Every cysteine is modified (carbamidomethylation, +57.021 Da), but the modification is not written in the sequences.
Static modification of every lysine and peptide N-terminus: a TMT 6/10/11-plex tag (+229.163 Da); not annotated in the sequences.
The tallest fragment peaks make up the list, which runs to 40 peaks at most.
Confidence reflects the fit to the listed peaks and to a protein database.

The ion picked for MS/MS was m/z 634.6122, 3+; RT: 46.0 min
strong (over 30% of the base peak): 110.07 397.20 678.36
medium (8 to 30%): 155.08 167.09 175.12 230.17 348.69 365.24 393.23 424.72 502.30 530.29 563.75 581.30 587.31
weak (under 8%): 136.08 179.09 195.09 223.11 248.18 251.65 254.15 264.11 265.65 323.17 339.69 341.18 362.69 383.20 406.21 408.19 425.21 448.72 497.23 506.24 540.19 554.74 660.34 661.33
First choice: YHGHSMS(ph)DPGVSYR
Match probability: 0.98
PTMs: phosphorylation on S7 | Molecular formula: C76[13C]4H118N22[15N]O27PS | Calculated monoisotopic mass: 1900.8130 Da | Precursor error: +0.9 ppm | Matched intensity: 74%
Peak assignments: 175.12 = y1 +R, 425.21 = y3 +SY, 581.30 = y5 +GV, 678.36 = y6 +P, 393.23 = b1 +Y, 530.29 = b2 +H, 265.65 = b2^2, 587.31 = b3 +G, 362.69 = b4^2 +H, 406.21 = b5^2 +S, 408.19 = y3-NH3, 660.34 = y6-H2O, 661.33 = y6-NH3, 497.23 = y9-H3PO4^2, 506.24 = b7-H3PO4^2, 563.75 = b8-H3PO4^2, 365.24 = a1, 502.30 = a2, 155.08 = PG internal, 167.09 = HG-CO internal, 195.09 = HG internal, 254.15 = PGV internal, 341.18 = PGVS internal, 110.07 = immonium H, 136.08 = immonium Y, 230.17 = intact tag

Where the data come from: Source species: Homo sapiens. The protein sample was treated with trypsin for digestion. Instrument: Q Exactive.